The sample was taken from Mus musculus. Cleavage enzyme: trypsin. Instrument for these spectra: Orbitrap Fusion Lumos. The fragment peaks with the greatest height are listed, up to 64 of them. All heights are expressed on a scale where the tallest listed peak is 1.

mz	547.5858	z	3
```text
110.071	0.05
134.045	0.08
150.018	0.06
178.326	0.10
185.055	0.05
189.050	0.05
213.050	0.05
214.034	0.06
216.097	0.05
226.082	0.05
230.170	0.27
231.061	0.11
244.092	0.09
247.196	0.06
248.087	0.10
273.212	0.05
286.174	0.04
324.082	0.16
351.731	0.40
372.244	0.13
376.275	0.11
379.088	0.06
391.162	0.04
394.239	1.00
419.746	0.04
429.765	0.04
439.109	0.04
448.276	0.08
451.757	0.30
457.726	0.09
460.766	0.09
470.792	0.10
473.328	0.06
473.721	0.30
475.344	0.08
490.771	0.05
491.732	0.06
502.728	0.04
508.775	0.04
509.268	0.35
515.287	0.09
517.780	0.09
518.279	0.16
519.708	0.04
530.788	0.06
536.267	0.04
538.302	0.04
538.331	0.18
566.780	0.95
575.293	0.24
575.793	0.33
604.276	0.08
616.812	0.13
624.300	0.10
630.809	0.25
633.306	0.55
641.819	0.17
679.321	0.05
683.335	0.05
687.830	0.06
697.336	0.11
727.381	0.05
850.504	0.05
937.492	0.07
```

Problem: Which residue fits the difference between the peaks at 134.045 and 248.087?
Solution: The gap is 114.042, which matches asparagine (N), residue mass 114.043.

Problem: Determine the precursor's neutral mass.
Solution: Subtract 1.00728 from the m/z and multiply the result by 3: 1639.736 Da.

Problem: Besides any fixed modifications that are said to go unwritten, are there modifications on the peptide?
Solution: Yes, it bears a TMT 6/10/11-plex tag on the N-terminus, a TMT 6/10/11-plex tag on K1 and dioxidation on W3.

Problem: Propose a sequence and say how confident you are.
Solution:
- (+229.16)-K(+229.16)DW(+31.99)DDDQND [highly likely, 90%]

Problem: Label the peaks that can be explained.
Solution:
* 633.306 = b6++
* 351.731 = b2++
* 509.268 = b4-H2O++
* 575.793 = b5++
* 451.757 = b3-H2O++
* 230.170 = cleaved tag
* 518.279 = b4++
* 697.336 = b7++
* 231.061 = y2-NH3
* 248.087 = y2
* 624.300 = b6-H2O++
* 460.766 = b3++
* 244.092 = internal-DQ
* 134.045 = y1
* 216.097 = internal-DQ-CO

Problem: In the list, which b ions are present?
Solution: b2, b3, b4, b5, b6 and b7.

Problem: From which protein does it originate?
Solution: T-complex protein 1 subunit theta (Cct8, P42932), residues 540 to 548; number of other genes with the same peptide: 1.

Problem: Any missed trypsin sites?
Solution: Yes: after K1 (1 in all).

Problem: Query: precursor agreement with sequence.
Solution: The error is -0.7 ppm, given a calculated m/z of 547.5862.